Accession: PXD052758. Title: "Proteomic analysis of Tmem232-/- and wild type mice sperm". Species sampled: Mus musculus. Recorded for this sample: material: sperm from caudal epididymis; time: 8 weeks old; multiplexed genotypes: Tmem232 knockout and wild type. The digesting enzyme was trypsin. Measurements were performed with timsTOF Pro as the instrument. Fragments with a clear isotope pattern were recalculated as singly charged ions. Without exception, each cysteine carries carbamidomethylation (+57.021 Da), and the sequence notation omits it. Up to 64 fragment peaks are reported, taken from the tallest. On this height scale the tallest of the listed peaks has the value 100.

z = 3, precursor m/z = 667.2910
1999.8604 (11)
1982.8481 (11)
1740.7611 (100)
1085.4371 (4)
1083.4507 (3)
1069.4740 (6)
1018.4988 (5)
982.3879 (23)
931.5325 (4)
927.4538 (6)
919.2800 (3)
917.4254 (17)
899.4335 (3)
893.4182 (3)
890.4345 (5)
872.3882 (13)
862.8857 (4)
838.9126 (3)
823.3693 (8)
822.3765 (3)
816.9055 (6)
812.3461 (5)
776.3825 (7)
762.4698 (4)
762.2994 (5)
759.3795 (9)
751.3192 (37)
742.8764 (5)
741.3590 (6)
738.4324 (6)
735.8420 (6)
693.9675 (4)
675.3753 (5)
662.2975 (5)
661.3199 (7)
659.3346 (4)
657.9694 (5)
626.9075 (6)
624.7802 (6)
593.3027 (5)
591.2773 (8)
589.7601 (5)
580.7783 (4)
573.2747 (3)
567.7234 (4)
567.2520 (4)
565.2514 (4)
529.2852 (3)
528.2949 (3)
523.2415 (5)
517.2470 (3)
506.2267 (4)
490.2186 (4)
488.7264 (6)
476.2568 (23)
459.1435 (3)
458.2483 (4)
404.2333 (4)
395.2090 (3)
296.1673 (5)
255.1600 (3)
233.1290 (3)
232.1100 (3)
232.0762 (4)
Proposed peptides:
* CVPRPSGYTCACDPGFR: 90%
Modified residues: only the fixed ones
Formula: C83H126N26O26S3
Calculated monoisotopic mass: 1998.8499 Da
Error: +0.6 ppm
Intensity explained: 50%
Cleavages seen: 7 of 16
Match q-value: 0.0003
Organism: Mus musculus
Stretches of unproven order: C1-V2, P3-Y8, P14-R17
What each peak is: CA internal 232.0762 | a2 232.1100 | y4-H2O 458.2483 | y4 476.2568 | PSGYT internal 506.2267 | y5-H2O 573.2747 | b10++ 589.7601 | y5 591.2773 | y6 751.3192 | b8-H2O 899.4335 | b8 917.4254 | y8 982.3879 | y9 1083.4507 | y15 1740.7611 | precursor 1999.8604